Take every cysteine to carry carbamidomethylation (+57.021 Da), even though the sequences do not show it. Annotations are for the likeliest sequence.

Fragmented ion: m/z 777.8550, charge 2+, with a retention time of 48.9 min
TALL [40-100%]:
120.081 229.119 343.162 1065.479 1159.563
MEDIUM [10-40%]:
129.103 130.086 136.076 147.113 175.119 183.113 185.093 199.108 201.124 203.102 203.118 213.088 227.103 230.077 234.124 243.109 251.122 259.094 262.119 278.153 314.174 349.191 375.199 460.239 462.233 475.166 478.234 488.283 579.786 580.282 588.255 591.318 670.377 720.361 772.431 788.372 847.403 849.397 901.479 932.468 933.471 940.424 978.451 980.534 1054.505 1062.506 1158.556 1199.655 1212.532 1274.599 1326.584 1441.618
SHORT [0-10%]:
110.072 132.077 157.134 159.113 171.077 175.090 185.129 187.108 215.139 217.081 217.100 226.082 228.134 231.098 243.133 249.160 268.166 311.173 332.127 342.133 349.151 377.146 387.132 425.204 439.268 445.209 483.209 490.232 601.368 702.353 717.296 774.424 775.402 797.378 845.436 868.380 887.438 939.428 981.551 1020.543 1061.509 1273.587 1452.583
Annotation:
ion	m/z
y1	147.113
y2	278.153
y3	349.191
y4	478.234
y5	591.318
y6	720.361
y7	849.397
y7^2	425.204
y8	978.451
y9	1065.479
y11	1326.584
y12	1441.618
b2	229.119
b3	343.162
b4	490.232
y1-H2O	129.103
y1-NH3	130.086
y6-H2O	702.353
a2	201.124
a4	462.233
int. LEA	314.174
int. EAM	332.127
int. NFS	349.151
int. DNF	377.146
int. LEAM	445.209
int. SEEE	475.166
immonium F	120.081
Candidates:
#1 IDNFSEEELEAMK (very high)
Calculated monoisotopic mass: 1553.6919 Da
Matched intensity: 41%
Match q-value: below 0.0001

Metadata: Cleaved with trypsin. Method used for fragmentation: HCD.